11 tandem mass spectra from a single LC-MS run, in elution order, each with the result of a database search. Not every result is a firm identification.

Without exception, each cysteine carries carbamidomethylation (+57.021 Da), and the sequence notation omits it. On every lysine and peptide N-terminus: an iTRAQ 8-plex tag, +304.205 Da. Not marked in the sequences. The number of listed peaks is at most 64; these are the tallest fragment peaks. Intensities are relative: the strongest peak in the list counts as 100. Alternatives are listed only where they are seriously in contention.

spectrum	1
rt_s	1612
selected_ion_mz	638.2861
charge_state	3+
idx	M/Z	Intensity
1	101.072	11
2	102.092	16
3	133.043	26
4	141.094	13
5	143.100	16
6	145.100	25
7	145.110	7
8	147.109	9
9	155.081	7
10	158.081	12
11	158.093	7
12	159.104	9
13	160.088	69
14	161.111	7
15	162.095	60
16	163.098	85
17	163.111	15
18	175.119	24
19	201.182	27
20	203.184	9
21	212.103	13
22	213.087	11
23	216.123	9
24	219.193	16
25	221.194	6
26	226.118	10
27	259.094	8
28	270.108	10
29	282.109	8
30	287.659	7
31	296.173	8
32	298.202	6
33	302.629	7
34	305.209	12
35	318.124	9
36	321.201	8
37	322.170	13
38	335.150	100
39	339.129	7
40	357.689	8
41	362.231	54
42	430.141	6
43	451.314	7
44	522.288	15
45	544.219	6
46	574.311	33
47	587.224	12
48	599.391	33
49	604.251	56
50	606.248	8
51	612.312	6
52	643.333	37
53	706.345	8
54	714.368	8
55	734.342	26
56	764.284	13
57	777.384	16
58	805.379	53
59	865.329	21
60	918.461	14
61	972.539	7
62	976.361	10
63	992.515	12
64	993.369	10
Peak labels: 101.072 = imm. Q, 133.043 = imm. C(cam), 158.093 = y1-17, 175.119 = y1, 270.108 = internal PGD, 302.629 = y5^2, 305.209 = whole tag, 318.124 = y2-17, 335.150 = y2, 362.231 = b1, 430.141 = internal CPGD, 574.311 = b3, 587.224 = y5-17, 604.251 = y5, 706.345 = a4, 734.342 = b4, 764.284 = y6, 777.384 = a5, 805.379 = b5, 865.329 = y7, 918.461 = b6, 976.361 = y8-17, 993.369 = y8
Suggested sequence: GPDCAIQTCPGDCR via the M+2 peak
Estimated confidence: high

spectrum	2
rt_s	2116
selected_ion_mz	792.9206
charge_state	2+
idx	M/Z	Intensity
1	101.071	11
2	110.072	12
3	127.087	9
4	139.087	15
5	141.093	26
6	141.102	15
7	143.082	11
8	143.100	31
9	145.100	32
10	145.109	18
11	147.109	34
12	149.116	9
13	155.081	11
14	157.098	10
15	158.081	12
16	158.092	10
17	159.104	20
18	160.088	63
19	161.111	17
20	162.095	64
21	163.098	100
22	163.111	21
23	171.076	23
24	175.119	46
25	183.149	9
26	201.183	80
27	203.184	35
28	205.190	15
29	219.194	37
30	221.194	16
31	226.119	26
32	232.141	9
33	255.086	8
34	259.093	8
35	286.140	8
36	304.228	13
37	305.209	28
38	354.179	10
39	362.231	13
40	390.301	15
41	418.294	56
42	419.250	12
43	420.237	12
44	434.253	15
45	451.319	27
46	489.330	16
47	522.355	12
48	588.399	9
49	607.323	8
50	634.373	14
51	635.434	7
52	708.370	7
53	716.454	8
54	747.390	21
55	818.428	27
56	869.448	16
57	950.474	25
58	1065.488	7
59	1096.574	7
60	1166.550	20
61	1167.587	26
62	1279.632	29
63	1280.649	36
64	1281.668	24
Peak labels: 101.071 = imm. Q, 158.092 = y1-17, 175.119 = y1, 390.301 = a1, 418.294 = b1, 419.250 = y3, 607.323 = y5, 634.373 = b3, 708.370 = y6, 818.428 = y7-18, 950.474 = y8, 1065.488 = y9, 1166.550 = y10
Suggested sequence: LTDNQTSTMIR via the M+1 peak
Estimated confidence: high

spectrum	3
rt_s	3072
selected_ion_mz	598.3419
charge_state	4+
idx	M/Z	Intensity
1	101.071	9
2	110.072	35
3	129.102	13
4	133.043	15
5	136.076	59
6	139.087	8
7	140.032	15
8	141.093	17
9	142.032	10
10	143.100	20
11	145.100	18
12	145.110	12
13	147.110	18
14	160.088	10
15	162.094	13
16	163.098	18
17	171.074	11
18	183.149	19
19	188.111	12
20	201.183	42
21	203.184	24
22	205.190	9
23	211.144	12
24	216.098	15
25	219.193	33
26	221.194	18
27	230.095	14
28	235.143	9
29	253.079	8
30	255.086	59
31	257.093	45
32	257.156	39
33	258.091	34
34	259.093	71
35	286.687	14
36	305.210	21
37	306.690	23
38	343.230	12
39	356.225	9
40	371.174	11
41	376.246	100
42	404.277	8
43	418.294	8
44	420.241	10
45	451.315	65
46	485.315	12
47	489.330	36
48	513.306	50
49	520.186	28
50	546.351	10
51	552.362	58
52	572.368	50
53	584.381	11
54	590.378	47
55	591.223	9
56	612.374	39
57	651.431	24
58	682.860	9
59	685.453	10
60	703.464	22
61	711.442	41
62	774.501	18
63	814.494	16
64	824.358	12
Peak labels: 101.071 = imm. Q, 133.043 = imm. C(cam), 136.076 = imm. Y, 305.210 = whole tag, 371.174 = internal CPL, 376.246 = b1, 451.315 = y1, 489.330 = b2, 552.362 = y2, 572.368 = b3-18, 590.378 = b3, 651.431 = y3, 685.453 = b4-18, 703.464 = b4, 774.501 = b5, 814.494 = y4
Suggested sequence: AITIASQTNCPLYVTK via the M+2 peak
Estimated confidence: high

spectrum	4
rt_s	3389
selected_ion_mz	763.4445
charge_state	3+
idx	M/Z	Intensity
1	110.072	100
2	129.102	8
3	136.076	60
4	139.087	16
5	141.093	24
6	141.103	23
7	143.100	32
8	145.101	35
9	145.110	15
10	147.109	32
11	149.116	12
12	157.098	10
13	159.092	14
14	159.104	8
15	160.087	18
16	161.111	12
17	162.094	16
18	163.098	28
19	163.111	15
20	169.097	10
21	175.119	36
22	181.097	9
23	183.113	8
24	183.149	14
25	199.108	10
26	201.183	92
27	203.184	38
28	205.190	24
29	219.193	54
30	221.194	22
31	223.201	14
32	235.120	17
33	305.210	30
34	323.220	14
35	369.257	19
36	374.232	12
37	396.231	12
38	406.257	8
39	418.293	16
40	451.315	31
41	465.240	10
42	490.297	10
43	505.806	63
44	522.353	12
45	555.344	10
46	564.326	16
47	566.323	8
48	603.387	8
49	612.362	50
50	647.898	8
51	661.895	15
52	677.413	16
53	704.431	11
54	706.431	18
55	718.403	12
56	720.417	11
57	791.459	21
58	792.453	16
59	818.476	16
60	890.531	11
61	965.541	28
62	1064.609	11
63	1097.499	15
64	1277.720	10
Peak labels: 175.119 = y1, 305.210 = whole tag, 369.257 = b1^2, 490.297 = y4, 505.806 = b4^2, 555.344 = b5^2, 603.387 = y5, 612.362 = b6^2, 661.895 = b7^2, 704.431 = y6, 792.453 = b9^2, 818.476 = y7, 965.541 = y8, 1064.609 = y9, 1277.720 = y11
Suggested sequence: KGTDVNVFNTILTTR via the M+1 peak
Estimated confidence: high

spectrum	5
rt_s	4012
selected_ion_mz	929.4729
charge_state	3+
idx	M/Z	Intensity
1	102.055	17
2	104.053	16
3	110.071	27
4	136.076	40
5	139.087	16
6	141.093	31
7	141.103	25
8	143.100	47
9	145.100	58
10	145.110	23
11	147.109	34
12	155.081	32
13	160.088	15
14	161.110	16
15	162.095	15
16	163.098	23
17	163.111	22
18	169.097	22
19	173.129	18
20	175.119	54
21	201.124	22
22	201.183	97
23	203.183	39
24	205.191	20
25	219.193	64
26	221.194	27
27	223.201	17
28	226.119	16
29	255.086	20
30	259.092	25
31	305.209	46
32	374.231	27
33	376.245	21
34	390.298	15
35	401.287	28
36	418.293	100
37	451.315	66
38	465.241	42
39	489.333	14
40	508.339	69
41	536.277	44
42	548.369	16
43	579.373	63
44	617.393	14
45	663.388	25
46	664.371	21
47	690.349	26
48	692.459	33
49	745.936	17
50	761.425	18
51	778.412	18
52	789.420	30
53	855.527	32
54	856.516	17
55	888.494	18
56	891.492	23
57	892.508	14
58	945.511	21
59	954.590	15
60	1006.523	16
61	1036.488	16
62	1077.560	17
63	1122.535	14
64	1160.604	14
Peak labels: 102.055 = imm. E, 104.053 = imm. M, 136.076 = imm. Y, 390.298 = a1, 418.293 = b1, 451.315 = y1, 508.339 = y2, 579.373 = y3, 692.459 = y4, 855.527 = y5, 954.590 = y6, 1122.535 = b8
Suggested sequence: IM[Oxidation]NGEADAMSLDGGFVYIAGK via the M+3 peak
Estimated confidence: low
Also possible: IM[Oxidation]N[Deamidated]GEADAMSLDGGFVYIAGK via the M+2 peak (very low); IMNGEADAM[Oxidation]SLDGGFVYIAGK via the M+3 peak (very low)

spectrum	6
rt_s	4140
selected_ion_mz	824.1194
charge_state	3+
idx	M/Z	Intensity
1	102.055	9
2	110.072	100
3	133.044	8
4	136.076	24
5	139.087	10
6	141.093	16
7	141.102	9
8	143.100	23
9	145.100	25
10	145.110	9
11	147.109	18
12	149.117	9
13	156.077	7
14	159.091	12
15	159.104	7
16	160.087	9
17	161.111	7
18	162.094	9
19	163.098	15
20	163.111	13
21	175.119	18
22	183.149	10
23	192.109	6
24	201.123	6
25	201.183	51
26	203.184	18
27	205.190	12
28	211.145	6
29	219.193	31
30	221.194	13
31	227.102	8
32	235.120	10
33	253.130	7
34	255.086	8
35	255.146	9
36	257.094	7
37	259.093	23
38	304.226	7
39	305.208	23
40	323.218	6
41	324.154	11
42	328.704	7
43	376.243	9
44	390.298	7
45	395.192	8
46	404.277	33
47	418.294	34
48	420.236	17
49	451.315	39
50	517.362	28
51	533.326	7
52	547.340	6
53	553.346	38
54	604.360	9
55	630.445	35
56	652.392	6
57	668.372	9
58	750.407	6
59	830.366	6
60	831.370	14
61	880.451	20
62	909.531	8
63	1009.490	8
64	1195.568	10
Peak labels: 102.055 = imm. E, 110.072 = imm. H, 159.091 = imm. W, 175.119 = y1, 255.146 = y2-17, 324.154 = internal PPE, 395.192 = internal PPEA, 404.277 = b1, 517.362 = b2, 553.346 = y5, 630.445 = b3, 668.372 = y6, 880.451 = y8, 1009.490 = y9, 1195.568 = y10
Suggested sequence: VLLPPEALHWEPDDAPIPR via the M+1 peak
Estimated confidence: high

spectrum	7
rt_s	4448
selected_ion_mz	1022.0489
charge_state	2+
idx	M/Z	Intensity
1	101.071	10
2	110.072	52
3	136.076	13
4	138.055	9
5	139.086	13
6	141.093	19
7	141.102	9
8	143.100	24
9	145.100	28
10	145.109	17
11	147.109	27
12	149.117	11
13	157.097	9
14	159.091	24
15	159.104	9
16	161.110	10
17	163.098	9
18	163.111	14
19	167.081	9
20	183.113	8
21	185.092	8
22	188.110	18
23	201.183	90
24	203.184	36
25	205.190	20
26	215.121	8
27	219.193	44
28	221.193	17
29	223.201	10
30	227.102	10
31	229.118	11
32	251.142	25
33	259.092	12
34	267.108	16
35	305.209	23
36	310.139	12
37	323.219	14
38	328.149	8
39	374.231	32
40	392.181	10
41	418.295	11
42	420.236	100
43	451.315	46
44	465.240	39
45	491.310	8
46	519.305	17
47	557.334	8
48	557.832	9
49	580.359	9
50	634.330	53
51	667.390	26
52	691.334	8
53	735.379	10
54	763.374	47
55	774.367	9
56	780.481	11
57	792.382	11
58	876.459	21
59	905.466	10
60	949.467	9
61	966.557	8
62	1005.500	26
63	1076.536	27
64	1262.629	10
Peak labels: 159.091 = imm. W, 305.209 = whole tag, 420.236 = b1, 451.315 = y1, 491.310 = a2, 519.305 = b2, 580.359 = y2, 634.330 = b3, 667.390 = y3, 735.379 = a4, 763.374 = b4, 780.481 = y4, 876.459 = b5, 966.557 = y5, 1005.500 = b6, 1076.536 = b7, 1262.629 = b8
Suggested sequence: DVDEIEAWISEK via the M+1 peak
Estimated confidence: high

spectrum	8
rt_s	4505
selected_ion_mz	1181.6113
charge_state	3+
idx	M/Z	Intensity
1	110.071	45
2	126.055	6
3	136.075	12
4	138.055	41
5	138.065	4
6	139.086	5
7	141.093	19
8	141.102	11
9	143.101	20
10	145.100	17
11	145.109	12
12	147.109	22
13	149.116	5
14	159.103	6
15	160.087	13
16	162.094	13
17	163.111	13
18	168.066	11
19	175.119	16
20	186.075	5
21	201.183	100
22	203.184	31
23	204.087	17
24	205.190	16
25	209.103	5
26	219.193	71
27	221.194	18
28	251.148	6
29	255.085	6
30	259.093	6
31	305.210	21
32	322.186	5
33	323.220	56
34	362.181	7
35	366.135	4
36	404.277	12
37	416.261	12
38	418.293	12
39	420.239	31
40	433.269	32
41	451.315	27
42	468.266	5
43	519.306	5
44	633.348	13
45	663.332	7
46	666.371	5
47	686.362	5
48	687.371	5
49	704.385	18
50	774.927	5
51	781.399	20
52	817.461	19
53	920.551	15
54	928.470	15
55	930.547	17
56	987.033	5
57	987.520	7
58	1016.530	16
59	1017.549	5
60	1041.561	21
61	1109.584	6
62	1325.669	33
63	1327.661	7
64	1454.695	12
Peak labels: 110.071 = imm. H, 136.075 = imm. Y, 175.119 = y1, 305.210 = whole tag, 322.186 = internal LAH, 416.261 = y4, 433.269 = b1, 633.348 = b3, 663.332 = y13^2, 686.362 = b4-18, 687.371 = y7, 704.385 = b4, 817.461 = b5, 930.547 = b6, 987.520 = b15^2, 1016.530 = y10, 1325.669 = y13, 1454.695 = y14
Suggested sequence: QAEAILSNQEYTLAHLEPPDSLEAAEAGIR via the M+2 peak
Estimated confidence: fairly high

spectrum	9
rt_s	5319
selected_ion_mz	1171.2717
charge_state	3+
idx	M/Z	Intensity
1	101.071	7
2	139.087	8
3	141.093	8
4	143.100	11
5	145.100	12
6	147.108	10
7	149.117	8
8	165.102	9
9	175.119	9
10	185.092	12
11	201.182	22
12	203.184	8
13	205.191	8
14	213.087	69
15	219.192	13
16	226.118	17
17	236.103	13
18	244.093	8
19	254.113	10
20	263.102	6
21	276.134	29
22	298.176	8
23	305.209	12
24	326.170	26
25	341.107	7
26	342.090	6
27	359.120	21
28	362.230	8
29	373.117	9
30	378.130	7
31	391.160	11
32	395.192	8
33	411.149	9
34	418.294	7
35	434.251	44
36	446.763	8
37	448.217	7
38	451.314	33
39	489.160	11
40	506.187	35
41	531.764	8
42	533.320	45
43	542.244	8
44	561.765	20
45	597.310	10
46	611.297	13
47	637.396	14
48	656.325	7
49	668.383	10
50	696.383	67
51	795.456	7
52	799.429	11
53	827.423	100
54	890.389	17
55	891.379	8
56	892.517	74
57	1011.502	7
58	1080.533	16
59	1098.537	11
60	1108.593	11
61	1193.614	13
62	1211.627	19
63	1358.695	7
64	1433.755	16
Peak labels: 101.071 = imm. Q, 185.092 = internal PS, 213.087 = internal PD, 244.093 = internal QD, 263.102 = internal DF, 276.134 = internal FQ, 305.209 = whole tag, 326.170 = internal IPD, 359.120 = internal QDD, 378.130 = internal DDF, 391.160 = internal FQD, 434.251 = b1, 446.763 = y5^2, 451.314 = y1, 506.187 = internal FQDD, 533.320 = b2, 542.244 = internal PDISE, 637.396 = y2, 668.383 = a3, 696.383 = b3, 795.456 = y4, 799.429 = a4, 827.423 = b4, 892.517 = y5, 1011.502 = b6, 1080.533 = b7-18, 1098.537 = b7, 1108.593 = y7, 1193.614 = b8-18, 1211.627 = b8, 1358.695 = b9, 1433.755 = y10
Suggested sequence: EVYMPSSIFQDDFVIPDISEPGTWK via the M+3 peak
Estimated confidence: high

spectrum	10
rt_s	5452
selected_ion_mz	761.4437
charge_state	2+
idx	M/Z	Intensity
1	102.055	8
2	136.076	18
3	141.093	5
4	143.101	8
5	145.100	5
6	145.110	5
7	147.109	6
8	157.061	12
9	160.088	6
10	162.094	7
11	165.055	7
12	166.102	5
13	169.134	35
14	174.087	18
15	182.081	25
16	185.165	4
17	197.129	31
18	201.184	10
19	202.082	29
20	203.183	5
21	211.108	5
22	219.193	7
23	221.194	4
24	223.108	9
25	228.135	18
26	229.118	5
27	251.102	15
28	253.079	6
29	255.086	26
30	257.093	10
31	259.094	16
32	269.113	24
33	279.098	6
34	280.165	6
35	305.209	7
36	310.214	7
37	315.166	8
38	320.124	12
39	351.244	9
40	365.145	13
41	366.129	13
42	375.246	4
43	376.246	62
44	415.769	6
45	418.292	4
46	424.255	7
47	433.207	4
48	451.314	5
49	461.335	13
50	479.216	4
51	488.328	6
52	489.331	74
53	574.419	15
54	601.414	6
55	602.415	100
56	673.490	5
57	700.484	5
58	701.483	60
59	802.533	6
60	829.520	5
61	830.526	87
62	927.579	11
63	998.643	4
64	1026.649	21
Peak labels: 102.055 = imm. E, 136.076 = imm. Y, 169.134 = internal PV-28, 174.087 = internal NS-28, 182.081 = y1, 197.129 = internal PV, 202.082 = internal NS, 211.108 = internal VE-18, 228.135 = internal IN, 229.118 = internal VE, 251.102 = y2-18, 269.113 = y2, 305.209 = whole tag, 310.214 = internal PVI, 315.166 = internal INS, 365.145 = y3-18, 366.129 = y3-17, 376.246 = b1, 424.255 = internal PVIN, 461.335 = a2, 479.216 = y4-17, 489.331 = b2, 574.419 = a3, 602.415 = b3, 673.490 = a4, 701.483 = b4, 802.533 = a5, 830.526 = b5, 927.579 = b6, 1026.649 = b7
Suggested sequence: ALLVEPVINSY
Estimated confidence: high

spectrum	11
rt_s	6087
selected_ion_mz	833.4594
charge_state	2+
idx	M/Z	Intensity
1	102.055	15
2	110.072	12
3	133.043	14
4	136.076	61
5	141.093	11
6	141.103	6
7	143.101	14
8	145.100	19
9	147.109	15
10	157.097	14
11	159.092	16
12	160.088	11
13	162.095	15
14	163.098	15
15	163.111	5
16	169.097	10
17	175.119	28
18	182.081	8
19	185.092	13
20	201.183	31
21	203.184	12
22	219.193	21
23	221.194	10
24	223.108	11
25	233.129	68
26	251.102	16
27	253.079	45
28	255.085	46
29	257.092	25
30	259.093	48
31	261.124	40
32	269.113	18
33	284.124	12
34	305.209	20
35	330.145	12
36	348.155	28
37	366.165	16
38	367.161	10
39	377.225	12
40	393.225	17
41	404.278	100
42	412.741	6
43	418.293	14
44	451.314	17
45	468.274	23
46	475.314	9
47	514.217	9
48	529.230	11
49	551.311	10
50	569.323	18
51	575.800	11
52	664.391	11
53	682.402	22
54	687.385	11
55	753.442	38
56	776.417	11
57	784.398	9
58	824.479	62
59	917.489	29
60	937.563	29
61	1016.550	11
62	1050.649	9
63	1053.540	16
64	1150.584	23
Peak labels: 136.076 = imm. Y, 182.081 = y1, 251.102 = y2-18, 269.113 = y2, 330.145 = internal SPY-18, 348.155 = internal SPY, 468.274 = b1, 529.230 = y4, 551.311 = b2-18, 569.323 = b2, 664.391 = b3-18, 682.402 = b3, 753.442 = b4, 824.479 = b5, 937.563 = b6, 1050.649 = b7
Suggested sequence: YTIAALLSPYSY
Estimated confidence: high

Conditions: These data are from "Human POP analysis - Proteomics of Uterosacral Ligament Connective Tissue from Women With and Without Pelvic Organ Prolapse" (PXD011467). Source species: Homo sapiens. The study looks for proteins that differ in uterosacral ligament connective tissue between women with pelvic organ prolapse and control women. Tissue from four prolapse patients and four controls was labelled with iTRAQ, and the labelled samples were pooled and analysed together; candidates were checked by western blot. Tissue ground in liquid nitrogen, extracted in SDS/DTT/Tris buffer at 95 °C with sonication, tryptic digestion, iTRAQ labelling, LC-MS/MS on a Q Exactive. Recorded for this sample: material: uterosacral ligament connective tissue. Proteins were digested with trypsin. Spectra from Q Exactive.